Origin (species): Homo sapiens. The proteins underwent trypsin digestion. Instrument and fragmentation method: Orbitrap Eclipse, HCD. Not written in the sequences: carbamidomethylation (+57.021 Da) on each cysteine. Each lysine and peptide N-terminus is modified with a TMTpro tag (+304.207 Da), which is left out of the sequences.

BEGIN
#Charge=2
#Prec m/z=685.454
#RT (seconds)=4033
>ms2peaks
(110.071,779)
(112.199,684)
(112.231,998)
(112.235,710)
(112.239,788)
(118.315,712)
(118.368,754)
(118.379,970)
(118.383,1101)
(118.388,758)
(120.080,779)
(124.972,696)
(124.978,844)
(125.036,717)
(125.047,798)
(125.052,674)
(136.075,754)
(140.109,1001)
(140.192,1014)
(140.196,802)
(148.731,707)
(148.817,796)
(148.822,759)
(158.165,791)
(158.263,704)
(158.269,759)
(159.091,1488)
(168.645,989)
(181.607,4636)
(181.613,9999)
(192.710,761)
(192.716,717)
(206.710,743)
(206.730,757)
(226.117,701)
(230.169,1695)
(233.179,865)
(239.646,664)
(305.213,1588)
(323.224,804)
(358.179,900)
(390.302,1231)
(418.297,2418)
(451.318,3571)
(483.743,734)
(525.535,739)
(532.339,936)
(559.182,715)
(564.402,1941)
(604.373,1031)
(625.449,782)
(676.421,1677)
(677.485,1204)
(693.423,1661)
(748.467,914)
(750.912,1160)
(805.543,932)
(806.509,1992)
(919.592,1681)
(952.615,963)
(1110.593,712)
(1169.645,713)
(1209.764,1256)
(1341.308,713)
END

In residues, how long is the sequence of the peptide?
7 residues long.

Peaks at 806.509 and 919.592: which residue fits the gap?
For a gap of 113.083, the match is leucine or isoleucine (L/I), with residue mass 113.084.

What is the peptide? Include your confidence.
{"IAGFIIK": "85%"}

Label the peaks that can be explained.
120.080 -> Imm-F, 305.213 -> whole tag, 390.302 -> a1, 418.297 -> b1, 451.318 -> y1, 564.402 -> y2, 677.485 -> y3, 693.423 -> b4, 806.509 -> b5, 919.592 -> b6, 952.615 -> y6

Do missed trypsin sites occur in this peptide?
There are none.